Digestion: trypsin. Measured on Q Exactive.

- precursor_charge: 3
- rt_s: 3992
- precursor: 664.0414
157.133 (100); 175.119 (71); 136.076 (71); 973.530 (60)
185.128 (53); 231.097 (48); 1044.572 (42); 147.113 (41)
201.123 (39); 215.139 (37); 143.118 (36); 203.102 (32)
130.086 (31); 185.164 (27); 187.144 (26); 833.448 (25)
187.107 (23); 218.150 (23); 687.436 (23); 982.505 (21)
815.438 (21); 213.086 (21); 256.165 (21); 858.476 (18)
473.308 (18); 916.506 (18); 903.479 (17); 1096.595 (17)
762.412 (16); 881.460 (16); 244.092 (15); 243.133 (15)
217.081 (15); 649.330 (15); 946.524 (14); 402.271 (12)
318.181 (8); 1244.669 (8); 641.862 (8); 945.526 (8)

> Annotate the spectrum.
147.11 -> y(1) +K; 218.15 -> y(2) +A; 402.27 -> y(4) +AI; 473.31 -> y(5) +A; 687.44 -> y(7) +TL; 916.51 -> y(10) +GGD; 973.53 -> y(11) +G; 1044.57 -> y(12) +A; 1244.67 -> y(14) +SI; 185.13 -> b(2) +AI; 256.17 -> b(3) +A; 833.45 -> b(9); 946.52 -> b(10) +I; 130.09 -> y(1)-NH3; 201.12 -> y(2)-NH3; 815.44 -> b(9)-H2O; 157.13 -> a(2); 187.14 -> int TL-CO; 215.14 -> int TL; 217.08 -> int DT

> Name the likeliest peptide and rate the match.
AIAASKGFSIAGGGDTLAAIAK 0.99

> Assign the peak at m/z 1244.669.
m/z 1244.669 = y(14); the last 14 residues (SIAGGGDTLAAIAK), charge 1+.